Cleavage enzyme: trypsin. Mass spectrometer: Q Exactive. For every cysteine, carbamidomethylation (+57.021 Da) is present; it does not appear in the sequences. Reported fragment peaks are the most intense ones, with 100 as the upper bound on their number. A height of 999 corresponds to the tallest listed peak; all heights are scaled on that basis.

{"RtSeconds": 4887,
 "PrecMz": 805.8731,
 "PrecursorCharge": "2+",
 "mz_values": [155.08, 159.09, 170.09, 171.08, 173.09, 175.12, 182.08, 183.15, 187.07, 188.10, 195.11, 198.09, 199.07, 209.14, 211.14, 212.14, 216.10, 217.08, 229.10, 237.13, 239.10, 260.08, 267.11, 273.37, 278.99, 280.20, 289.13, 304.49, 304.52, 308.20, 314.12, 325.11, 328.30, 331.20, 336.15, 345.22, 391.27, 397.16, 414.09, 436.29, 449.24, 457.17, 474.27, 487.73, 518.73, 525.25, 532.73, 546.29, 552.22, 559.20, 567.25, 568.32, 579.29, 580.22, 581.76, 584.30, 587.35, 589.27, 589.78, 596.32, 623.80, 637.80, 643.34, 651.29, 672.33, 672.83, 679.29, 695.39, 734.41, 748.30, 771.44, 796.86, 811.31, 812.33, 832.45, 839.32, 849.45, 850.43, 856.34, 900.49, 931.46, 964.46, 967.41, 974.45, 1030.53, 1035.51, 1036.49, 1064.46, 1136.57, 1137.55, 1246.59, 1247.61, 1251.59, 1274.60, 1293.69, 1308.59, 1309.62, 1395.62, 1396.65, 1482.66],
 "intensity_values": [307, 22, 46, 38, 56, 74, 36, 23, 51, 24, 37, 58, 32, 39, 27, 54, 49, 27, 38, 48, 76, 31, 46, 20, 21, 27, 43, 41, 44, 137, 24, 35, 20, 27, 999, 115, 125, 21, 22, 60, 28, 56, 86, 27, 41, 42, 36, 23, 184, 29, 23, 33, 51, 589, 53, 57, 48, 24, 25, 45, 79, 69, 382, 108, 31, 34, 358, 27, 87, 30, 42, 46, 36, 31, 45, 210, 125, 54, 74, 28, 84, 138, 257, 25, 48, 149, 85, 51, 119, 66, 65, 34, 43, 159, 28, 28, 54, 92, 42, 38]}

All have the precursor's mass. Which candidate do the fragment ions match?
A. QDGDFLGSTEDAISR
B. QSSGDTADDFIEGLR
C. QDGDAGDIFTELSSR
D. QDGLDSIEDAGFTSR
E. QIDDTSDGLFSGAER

B
Number of matched b and y ions: 2 for A, 14 for B, 2 for C, 2 for D and 2 for E.

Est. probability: 0.90
Annotated peaks:
ion	m/z
y1	175.12
a2	188.10
b2-H2O	198.09
b2-NH3	199.07
b2	216.10
y3	345.22
b5-H2O	457.17
y4	474.27
b6-NH3	559.20
y5	587.35
y6	734.41
precursor-H2O++	796.86
y7	849.45
y8	964.46
y9	1035.51
y10	1136.57
y11	1251.59
y12	1308.59
y13	1395.62
y14	1482.66